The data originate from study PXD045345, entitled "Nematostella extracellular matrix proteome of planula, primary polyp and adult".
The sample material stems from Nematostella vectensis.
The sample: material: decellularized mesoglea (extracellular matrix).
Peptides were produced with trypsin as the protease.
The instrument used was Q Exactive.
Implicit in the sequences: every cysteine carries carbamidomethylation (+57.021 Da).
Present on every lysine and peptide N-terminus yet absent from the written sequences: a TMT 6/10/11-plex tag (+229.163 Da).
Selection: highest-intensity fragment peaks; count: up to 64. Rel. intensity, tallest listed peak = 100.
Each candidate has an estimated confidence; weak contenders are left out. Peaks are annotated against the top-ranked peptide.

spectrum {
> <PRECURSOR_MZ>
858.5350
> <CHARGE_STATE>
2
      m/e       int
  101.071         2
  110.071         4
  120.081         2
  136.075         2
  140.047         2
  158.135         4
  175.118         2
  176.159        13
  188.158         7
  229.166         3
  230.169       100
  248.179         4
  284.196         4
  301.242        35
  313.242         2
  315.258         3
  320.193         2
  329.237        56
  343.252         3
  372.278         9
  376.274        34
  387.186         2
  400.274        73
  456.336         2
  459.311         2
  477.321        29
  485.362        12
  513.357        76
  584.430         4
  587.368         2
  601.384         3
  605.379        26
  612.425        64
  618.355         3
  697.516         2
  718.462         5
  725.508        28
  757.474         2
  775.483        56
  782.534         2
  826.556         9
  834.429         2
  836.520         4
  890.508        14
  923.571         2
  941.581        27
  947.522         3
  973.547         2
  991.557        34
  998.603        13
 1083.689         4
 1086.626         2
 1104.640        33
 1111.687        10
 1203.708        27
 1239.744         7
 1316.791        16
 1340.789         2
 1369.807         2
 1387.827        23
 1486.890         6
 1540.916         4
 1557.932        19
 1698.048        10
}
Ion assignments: [(376.274, "y1"), (477.321, "y2"), (605.379, "y3"), (718.462, "y4"), (775.483, "y5"), (890.508, "y6"), (991.557, "y7"), (1104.640, "y8"), (1203.708, "y9"), (1316.791, "y10"), (1387.827, "y11"), (329.237, "b1"), (400.274, "b2"), (513.357, "b3"), (612.425, "b4"), (725.508, "b5"), (826.556, "b6"), (941.581, "b7"), (998.603, "b8"), (1111.687, "b9"), (1239.744, "b10"), (1340.789, "b11"), (459.311, "y2-H2O"), (587.368, "y3-H2O"), (757.474, "y5-H2O"), (973.547, "y7-H2O"), (1086.626, "y8-H2O"), (1369.807, "y11-H2O"), (923.571, "b7-H2O"), (301.242, "a1"), (372.278, "a2"), (485.362, "a3"), (584.430, "a4"), (697.516, "a5"), (1083.689, "a9"), (284.196, "int(ALV)"), (387.186, "int(LTDG)"), (101.071, "imm. Q"), (230.169, "intact tag")]
Sequence: VALVLTDGIQTK, 99%
Modifications: only the fixed ones
Elemental formula: C72[13C]8H140N16[15N]2O22
Share of listed intensity explained: 89%
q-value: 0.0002
From protein: Collagen alpha-3(VI) chain (NEMVEDRAFT_v1g213152, A7SJB7)
Location: 57-68